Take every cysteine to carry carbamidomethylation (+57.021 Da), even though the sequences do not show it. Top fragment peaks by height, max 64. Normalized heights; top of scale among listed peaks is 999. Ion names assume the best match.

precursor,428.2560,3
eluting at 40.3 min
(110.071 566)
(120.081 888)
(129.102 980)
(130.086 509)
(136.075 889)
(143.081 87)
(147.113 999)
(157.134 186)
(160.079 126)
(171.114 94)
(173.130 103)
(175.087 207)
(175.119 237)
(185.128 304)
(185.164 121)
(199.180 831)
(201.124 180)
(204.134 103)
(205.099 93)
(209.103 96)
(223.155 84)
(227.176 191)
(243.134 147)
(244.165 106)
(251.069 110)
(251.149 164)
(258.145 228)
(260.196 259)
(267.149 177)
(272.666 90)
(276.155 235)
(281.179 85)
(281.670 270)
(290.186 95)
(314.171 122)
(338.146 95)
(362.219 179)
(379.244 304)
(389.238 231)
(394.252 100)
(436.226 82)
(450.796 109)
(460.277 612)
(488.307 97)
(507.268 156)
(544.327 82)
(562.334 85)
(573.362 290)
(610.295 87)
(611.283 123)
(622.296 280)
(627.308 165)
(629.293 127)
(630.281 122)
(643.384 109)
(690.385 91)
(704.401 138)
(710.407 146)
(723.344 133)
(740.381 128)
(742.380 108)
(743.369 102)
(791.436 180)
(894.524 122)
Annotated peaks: y1 147.113, y2 276.155, y3 389.238, y4 460.277, y5 573.362, y6 704.401, y7 791.436, b3 379.244, b5 2+ 290.186, b6 710.407, b8 894.524, y1-H2O 129.102, y1-NH3 130.086, y2-H2O 258.145, b3-NH3 362.219, b5-NH3 562.334, b5-H2O 2+ 281.179, b5-NH3 2+ 281.670, int(ALE) 314.171, immonium H 110.071
Likeliest peptide: KLHISMLALEK (confidence 99%)
Modifications: none; Molecular formula: C58H103N15O15S; Monoisotopic mass: 1281.7479 Da; Precursor mass error: -1.3 ppm; Bond coverage: 8 of 10; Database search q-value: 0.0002; Residues whose order the peaks leave open: K1-H3

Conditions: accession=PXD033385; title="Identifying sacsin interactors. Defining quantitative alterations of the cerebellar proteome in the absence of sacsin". Organisms in this study: Homo sapiens and Mus musculus. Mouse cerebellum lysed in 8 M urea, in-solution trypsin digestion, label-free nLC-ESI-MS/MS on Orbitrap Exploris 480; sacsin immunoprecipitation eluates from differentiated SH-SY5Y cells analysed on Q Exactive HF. The sample: strain: C57BL/6; material: cerebellum; genotype: Sacs knockout; extract: whole tissue lysate (8 M urea); method: Orbitrap Exploris 480. Enzymatic digestion was performed using trypsin. The fragmentation method was HCD.